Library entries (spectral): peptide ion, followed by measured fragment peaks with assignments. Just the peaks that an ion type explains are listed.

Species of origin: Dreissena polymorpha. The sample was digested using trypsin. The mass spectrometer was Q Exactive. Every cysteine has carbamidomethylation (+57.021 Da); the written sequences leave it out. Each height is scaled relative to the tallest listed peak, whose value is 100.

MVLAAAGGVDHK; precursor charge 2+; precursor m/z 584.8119
938.505 33 (y10)
920.489 3 (y10-18)
825.418 39 (y9)
807.403 6 (y9-18)
754.385 39 (y8)
736.372 3 (y8-18)
683.346 25 (y7)
665.333 3 (y7-18)
612.308 26 (y6)
594.294 3 (y6-18)
555.286 3 (y5)
413.209 3 (y9^2+)
399.199 7 (y3)
381.187 7 (y3-18)
377.693 4 (y8^2+)
344.200 23 (b3)
327.203 2 (int(LAAA))
284.170 36 (y2)
266.161 14 (y2-18)
256.165 7 (int(LAA))
253.093 6 (int(DH))
232.117 3 (b2 13C)
231.116 67 (b2)
213.158 3 (int(VL))
203.121 100 (a2)
185.128 16 (int(LA))
157.134 11 (int(LA-28))
147.112 6 (y1)
130.087 3 (y1-17)
129.102 29 (y1-18)
110.072 17 (imm H)
104.053 20 (imm M)
86.097 52 (imm L/I)
84.081 18 (imm K-17)
Confidence: very high, 99%

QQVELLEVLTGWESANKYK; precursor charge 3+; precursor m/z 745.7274
1395.730 19 (y12)
1296.665 50 (y11)
1183.576 100 (y10)
1166.553 11 (y10-17)
1082.525 93 (y9)
1025.505 38 (y8)
940.493 12 (y16^2+)
921.503 45 (b8-18)
840.441 39 (b7)
839.426 50 (y7)
822.435 99 (b7-18)
821.413 12 (y7-18)
819.431 17 (y14^2+)
710.386 57 (y6)
648.833 12 (y11^2+)
623.354 15 (y5)
598.318 13 (b5)
592.290 20 (y10^2+)
581.298 22 (b5-17)
580.310 29 (b5-18)
552.317 20 (y4)
468.208 38 (b4-17)
467.229 17 (b4-18)
455.287 18 (int(VELL))
438.271 13 (y3)
342.202 47 (int(VEL))
339.166 57 (b3-17)
310.176 21 (y2)
257.124 18 (b2)
243.132 53 (int(EL))
240.098 82 (b2-17)
239.115 15 (b2-18)
229.118 71 (int(VE))
227.174 15 (int(LL))
215.139 32 (int(LT))
201.124 37 (int(VE-28))
199.180 15 (int(LL-28))
159.092 48 (imm W)
Confidence: very high, 99%

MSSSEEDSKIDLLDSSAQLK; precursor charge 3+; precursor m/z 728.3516
1209.487 7 (b11)
1202.662 57 (y11)
1089.576 78 (y10)
1026.507 29 (y19^2+)
1017.512 6 (y19-18^2+)
983.487 24 (y18^2+ 13C)
982.982 14 (y18^2+)
974.558 27 (y9)
939.464 13 (y17^2+)
861.469 59 (y8)
748.384 100 (y7)
709.400 7 (y13^2+)
633.357 57 (y6)
546.320 17 (y5)
459.295 18 (y4)
388.253 18 (y3)
371.229 19 (y3-17)
370.243 13 (y3-18)
288.102 22 (b3-18)
260.196 30 (y2)
229.118 16 (int(ID))
219.080 32 (b2)
217.081 17 (int(SE))
216.134 20 (int(SK))
201.123 16 (int(ID-28))
201.069 14 (b2-18)
200.103 12 (int(AQ))
191.085 54 (a2)
175.071 14 (int(SS))
157.060 14 (int(SS-18))
Confidence: very high, 99%

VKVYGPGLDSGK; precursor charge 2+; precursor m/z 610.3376
992.505 28 (y10)
893.436 33 (y9)
875.433 1 (y9-18)
730.372 28 (y8)
712.361 5 (y8-18)
673.352 20 (y7)
655.343 2 (y7-18)
560.801 7 (y11^2+)
519.275 4 (y5)
406.193 8 (y4)
391.235 1 (int(KVY))
383.193 4 (int(PGLD))
327.239 12 (b3)
309.228 4 (b3-18)
291.166 10 (y3)
228.170 22 (b2)
204.134 3 (y2)
171.113 2 (int(GL))
147.112 7 (y1)
136.076 5 (imm Y)
130.086 4 (y1-17)
129.102 100 (y1-18)
86.097 21 (imm L/I)
Confidence: very high, 99%

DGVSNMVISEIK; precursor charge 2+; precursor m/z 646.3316
1020.539 100 (y9)
933.507 32 (y8)
819.463 35 (y7)
688.424 55 (y6)
589.356 72 (y5)
476.271 66 (y4)
456.175 11 (b5-17)
432.191 28 (int(VSNM))
429.236 15 (int(VISE))
389.239 14 (y3)
371.228 18 (y3-18)
345.159 15 (int(NMV))
341.145 17 (b4-18)
333.122 38 (int(SNM))
330.167 21 (int(ISE))
312.155 18 (int(ISE-18))
272.123 36 (b3)
260.197 52 (y2)
244.130 42 (a3)
173.056 44 (b2)
147.113 56 (y1)
145.061 15 (a2)
130.086 30 (y1-17)
129.102 86 (y1-18)
104.053 18 (imm M)
102.055 13 (imm E)
Confidence: very high, 99%